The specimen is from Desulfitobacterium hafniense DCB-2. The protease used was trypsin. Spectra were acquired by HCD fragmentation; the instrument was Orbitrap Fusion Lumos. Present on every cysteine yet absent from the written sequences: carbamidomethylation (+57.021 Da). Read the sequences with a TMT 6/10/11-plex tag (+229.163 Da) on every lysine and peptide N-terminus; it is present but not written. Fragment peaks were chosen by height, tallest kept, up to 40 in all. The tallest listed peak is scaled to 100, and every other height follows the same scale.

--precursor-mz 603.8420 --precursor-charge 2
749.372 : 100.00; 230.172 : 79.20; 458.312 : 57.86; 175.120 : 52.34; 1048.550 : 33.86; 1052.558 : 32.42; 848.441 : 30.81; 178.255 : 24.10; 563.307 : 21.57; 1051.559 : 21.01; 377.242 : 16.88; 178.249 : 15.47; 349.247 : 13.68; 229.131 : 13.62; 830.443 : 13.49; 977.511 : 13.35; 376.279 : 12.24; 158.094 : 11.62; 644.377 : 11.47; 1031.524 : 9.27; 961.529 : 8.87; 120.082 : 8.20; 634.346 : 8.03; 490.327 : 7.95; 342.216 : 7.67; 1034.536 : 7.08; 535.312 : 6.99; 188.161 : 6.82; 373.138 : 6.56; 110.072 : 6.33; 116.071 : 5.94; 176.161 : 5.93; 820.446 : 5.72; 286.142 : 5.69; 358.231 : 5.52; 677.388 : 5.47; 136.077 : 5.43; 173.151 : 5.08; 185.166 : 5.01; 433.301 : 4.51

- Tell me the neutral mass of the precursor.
  1205.669 Da, which is the difference m/z − 1.00728 multiplied by 2.

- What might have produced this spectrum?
  FGEADVLAR
Assignment confidence: 0.99

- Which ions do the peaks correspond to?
  - 749.372: b5
- 230.172: tag ion
- 458.312: y4
- 175.120: y1
- 848.441: b6
- 563.307: b3
- 377.242: b1
- 349.247: a1
- 229.131: y2-NH3
- 830.443: y8
- 158.094: y1-NH3
- 644.377: y6
- 961.529: b7
- 120.082: imm(F)
- 634.346: b4
- 342.216: y3-NH3
- 535.312: a3
- 373.138: int. GEAD
- 820.446: a6
- 286.142: int. ADV

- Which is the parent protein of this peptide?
  DUF1156 domain-containing protein (Dhaf_0638, B8FV57), residues 768 to 776.